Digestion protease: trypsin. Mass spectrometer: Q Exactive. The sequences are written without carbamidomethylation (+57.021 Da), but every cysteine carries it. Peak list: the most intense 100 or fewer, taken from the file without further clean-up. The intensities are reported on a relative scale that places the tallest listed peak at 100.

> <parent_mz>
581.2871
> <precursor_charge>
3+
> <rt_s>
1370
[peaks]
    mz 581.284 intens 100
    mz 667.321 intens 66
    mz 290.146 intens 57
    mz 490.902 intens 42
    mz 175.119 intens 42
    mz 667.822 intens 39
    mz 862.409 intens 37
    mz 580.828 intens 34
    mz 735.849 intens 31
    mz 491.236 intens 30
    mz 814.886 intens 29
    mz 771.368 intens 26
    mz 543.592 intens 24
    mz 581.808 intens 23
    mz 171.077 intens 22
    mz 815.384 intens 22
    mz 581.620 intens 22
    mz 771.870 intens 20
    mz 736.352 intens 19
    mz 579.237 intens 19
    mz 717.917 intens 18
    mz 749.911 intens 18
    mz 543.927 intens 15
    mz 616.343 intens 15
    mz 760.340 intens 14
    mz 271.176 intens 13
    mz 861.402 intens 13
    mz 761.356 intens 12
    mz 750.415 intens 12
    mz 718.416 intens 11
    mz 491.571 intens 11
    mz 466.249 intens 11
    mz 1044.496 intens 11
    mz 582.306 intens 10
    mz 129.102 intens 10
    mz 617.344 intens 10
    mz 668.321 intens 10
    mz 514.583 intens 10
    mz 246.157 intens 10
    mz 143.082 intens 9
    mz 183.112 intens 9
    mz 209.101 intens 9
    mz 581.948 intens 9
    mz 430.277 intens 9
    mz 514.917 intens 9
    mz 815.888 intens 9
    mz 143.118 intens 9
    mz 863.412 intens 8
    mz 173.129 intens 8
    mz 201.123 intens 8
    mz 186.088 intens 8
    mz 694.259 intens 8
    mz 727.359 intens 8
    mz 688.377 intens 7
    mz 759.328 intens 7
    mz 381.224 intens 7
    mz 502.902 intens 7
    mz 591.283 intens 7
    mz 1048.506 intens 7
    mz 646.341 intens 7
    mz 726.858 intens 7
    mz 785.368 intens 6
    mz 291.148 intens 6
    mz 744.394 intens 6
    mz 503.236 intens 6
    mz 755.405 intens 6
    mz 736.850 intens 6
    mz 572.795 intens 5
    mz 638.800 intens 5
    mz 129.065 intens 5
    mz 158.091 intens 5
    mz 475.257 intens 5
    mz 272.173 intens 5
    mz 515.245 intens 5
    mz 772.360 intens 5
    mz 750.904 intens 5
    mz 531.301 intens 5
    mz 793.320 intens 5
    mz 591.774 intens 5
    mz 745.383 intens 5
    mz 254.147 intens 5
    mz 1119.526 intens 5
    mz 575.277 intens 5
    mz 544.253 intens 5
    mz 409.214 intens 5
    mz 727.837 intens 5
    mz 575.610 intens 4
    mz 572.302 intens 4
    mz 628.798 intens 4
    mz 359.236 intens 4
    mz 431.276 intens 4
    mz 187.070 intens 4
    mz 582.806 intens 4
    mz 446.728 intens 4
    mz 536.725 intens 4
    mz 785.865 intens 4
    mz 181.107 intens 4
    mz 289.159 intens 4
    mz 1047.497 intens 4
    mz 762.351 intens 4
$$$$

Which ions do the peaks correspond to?
y1 +R 175.119
y2 +D 290.146
y5 +SSD 579.237
y6 +D 694.259
y7 +V 793.320
y11^2 638.800
y12^2 +G 667.321
y13^2 +H 735.849
y13^3 490.902
y14^2 +A 771.368
y14^3 514.583
y15^2 +S 814.886
y15^3 543.592
b2 +LS 201.123
b4 +AH 409.214
b5 +G 466.249
b9^2 475.257
b14^2 726.858
y1-17 158.091
b2-18 183.112
b3-18 254.147
a2 173.129
a4 381.224
precursor-18^3 575.277
precursor^3 581.284
y2 13C 291.148
y13^3 13C 491.236
y13^3 13C2 491.571
y14^3 13C 514.917
y15^3 13C 543.927
precursor-18^3 13C 575.610
precursor^3 13C 581.620
y12^2 13C 667.822
y12^2 13C2 668.321
b14^2 13C 727.359
y13^2 13C 736.352
y13^2 13C2 736.850
y14^2 13C 771.870
y15^2 13C 815.384
y15^2 13C2 815.888

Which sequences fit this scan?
{"LSAHGVRVEVDSSDDR": "firm"}